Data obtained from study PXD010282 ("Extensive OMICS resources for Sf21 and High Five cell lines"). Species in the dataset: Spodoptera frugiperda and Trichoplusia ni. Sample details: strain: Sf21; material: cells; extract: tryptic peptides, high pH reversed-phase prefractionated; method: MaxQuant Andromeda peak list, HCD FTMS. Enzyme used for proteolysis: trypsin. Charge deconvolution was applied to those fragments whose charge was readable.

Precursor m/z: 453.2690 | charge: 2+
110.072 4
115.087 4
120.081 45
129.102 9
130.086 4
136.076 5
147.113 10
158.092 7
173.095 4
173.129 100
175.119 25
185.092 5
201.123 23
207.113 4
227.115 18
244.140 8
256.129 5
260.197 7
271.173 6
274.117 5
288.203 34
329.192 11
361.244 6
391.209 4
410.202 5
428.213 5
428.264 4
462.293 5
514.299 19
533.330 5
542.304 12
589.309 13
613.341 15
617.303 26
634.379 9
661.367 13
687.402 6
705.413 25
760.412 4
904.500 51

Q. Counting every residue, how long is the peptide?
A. It contains 9 residues.

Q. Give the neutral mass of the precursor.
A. Multiplying (m/z − 1.00728) by 2 gives a neutral mass of 904.523 Da.

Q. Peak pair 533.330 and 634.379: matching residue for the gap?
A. gap=101.049; residue=threonine (T); residue mass=101.048

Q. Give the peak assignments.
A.
mz,ion
147.113,y1 +K
260.197,y2 +L
361.244,y3 +T
462.293,y4 +T
533.330,y5 +A
634.379,y6 +T
705.413,y7 +A
201.123,b2 +SL
129.102,y1-H2O
130.086,y1-NH3
687.402,y7-H2O
173.129,a2

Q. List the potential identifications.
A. {"SLATATTLK": 0.99}